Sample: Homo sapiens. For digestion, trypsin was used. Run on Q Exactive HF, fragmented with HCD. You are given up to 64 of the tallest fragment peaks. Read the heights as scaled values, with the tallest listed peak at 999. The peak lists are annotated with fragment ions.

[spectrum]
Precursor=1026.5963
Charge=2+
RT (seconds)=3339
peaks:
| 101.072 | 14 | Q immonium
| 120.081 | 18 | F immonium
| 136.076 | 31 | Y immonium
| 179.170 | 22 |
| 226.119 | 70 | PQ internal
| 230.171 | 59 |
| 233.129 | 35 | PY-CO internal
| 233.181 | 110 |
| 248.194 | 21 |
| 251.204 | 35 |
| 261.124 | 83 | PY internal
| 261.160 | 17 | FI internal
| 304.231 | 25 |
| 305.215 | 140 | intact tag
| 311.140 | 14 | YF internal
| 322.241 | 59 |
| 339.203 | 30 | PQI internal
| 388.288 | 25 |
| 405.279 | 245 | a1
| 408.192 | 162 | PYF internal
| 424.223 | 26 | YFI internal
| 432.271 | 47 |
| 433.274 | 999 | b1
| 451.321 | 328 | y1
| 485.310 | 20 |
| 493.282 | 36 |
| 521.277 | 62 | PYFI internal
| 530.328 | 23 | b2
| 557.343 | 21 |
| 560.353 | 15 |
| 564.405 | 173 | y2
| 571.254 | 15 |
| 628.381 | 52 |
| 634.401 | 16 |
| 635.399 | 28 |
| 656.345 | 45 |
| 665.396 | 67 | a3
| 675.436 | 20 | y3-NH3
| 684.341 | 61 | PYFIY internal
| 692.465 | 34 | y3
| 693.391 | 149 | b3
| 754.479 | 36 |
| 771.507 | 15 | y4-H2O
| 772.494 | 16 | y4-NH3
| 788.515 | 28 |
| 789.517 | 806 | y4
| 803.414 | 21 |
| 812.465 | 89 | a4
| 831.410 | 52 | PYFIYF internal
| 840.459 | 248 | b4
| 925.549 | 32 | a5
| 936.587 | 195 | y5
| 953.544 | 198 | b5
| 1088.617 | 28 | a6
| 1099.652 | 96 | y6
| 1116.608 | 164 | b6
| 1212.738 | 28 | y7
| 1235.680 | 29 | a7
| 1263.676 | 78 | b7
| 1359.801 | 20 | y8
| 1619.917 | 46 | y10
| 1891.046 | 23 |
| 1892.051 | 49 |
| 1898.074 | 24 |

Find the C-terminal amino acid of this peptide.
Lysine (K)

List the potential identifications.
[+304.2071]-QPYFIYFPQIK[+304.2071] (99%)

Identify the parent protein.
Abasic site processing protein HMCES (HMCES, Q96FZ2), residues 138 to 148.